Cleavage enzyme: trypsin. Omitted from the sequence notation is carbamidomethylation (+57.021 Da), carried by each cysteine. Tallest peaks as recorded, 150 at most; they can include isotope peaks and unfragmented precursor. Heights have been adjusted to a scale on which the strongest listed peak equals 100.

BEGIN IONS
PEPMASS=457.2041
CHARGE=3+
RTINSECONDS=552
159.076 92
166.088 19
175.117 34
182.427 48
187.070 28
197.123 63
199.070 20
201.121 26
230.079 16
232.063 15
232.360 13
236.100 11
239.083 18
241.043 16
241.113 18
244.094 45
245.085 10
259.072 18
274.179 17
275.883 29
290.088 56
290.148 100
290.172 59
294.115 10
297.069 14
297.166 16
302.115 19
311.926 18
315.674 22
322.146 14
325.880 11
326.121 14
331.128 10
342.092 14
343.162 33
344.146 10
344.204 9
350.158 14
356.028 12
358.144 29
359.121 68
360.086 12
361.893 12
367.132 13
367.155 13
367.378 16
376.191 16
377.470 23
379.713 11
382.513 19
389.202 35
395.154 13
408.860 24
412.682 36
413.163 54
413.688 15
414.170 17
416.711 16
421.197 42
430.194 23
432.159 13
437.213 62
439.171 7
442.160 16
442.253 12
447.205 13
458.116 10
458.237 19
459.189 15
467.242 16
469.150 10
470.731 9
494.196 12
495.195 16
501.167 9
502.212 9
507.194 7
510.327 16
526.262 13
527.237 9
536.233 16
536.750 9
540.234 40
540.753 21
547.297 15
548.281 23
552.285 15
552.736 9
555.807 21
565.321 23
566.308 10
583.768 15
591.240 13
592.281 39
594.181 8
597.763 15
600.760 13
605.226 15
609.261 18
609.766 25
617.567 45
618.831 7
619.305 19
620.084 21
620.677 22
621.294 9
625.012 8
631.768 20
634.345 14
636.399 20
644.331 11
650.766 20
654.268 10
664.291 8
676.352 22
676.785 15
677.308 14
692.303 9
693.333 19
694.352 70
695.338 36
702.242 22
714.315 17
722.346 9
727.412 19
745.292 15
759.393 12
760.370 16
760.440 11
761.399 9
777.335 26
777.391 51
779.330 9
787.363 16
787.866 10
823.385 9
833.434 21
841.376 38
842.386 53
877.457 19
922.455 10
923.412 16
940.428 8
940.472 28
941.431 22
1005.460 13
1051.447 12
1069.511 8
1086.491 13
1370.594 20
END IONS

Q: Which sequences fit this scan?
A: {"ADNEVM[+15.9949]EKFDR": "99%"}

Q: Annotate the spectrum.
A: a2 = 159.076, y1 = 175.117, b2 = 187.070, y2 = 290.148, internal NEV = 343.162, internal DNE = 359.121, y6-NH3 2+ = 412.682, y6 2+ = 421.197, y3 = 437.213, y7 2+ = 470.731, y4-H2O = 547.297, y4-NH3 = 548.281, y9-NH3 2+ = 583.768, y9 2+ = 592.281, y5-H2O = 676.352, y5 = 694.352, y6-CH4SO = 777.391, y6-H2O = 823.385, y6 = 841.376, y7-H2O = 922.455, y7-NH3 = 923.412, y7 = 940.472, y8 = 1069.511

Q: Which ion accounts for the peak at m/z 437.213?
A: What appears at m/z 437.213 is y3, namely the last 3 residues (FDR), charge 1+.

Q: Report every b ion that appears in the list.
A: b2.

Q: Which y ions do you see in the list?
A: y1, y2, y3, y5, y6, y7, y8 and y9.